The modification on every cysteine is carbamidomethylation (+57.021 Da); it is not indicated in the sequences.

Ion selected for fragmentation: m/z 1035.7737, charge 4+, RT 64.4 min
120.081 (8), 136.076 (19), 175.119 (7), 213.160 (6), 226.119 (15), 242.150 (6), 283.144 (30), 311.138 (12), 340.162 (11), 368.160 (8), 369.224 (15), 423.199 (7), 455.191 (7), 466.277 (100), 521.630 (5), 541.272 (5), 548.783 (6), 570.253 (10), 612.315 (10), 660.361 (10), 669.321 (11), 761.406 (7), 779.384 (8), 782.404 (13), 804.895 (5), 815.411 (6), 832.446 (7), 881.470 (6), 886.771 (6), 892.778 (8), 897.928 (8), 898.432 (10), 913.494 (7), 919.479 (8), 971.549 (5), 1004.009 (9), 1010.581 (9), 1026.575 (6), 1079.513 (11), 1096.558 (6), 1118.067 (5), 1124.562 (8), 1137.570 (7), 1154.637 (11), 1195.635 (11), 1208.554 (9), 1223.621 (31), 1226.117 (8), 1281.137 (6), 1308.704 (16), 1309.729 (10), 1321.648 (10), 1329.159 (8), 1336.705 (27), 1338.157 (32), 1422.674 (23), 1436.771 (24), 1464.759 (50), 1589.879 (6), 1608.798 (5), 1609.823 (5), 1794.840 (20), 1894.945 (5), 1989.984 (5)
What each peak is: 120.081 imm(F) | 136.076 imm(Y) | 175.119 y1 | 213.160 internal VI | 226.119 internal QP | 242.150 internal IQ | 283.144 a2 | 311.138 b2 | 340.162 a3 | 368.160 b3 | 369.224 y3 | 455.191 b4 | 466.277 y4 | 570.253 internal PQNTE | 612.315 b11²⁺ | 660.361 y6 | 669.321 internal PQNTEV | 761.406 y7 | 779.384 b7 | 804.895 y15²⁺ | 815.411 y8-NH3 | 832.446 y8 | 897.928 y17²⁺ | 898.432 y17²⁺+i | 919.479 y9 | 1004.009 y19²⁺ | 1079.513 y10 | 1096.558 a10 | 1118.067 y21²⁺ | 1124.562 b10 | 1195.635 a11 | 1208.554 y11 | 1223.621 b11 | 1281.137 y24-NH3²⁺ | 1308.704 a12 | 1321.648 y12 | 1329.159 y25-H2O²⁺ | 1336.705 b12 | 1338.157 y25²⁺ | 1422.674 y13 | 1436.771 a13 | 1464.759 b13 | 1608.798 y15 | 1794.840 y17 | 1989.984 y19-NH3
Likeliest peptide: YFGSPARPTFVIQPQNTEVLVGESVTLECSATGHPPPR via the M+1 peak 90%
Elemental formula: C184H284N50O57S | Intensity explained: 83% | From protein: Peroxidasin homolog (PXDN, Q92626) | Position in protein: 335-372 | Taxon: Homo sapiens | Observed mass: 4139.066 Da (M+1 peak) | Residues the ladder does not order: Y1-F2, P5-R7, P8-F10, P14-T17, E18-V19, L20-V21, G22-E23, S24-V25, G33-H34

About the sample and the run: Source organism: Homo sapiens. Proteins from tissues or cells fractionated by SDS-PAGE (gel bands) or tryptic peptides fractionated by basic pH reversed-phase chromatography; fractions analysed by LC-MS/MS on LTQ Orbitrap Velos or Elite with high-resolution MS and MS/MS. Sample details: clinical group: histologically normal; time: fetal; material: ovary; extract: basic reversed-phase peptide fractionation; method: basic reversed-phase fractionation, LTQ Orbitrap Elite; fraction: 14. The enzyme used for digestion was trypsin. Frag. method: HCD.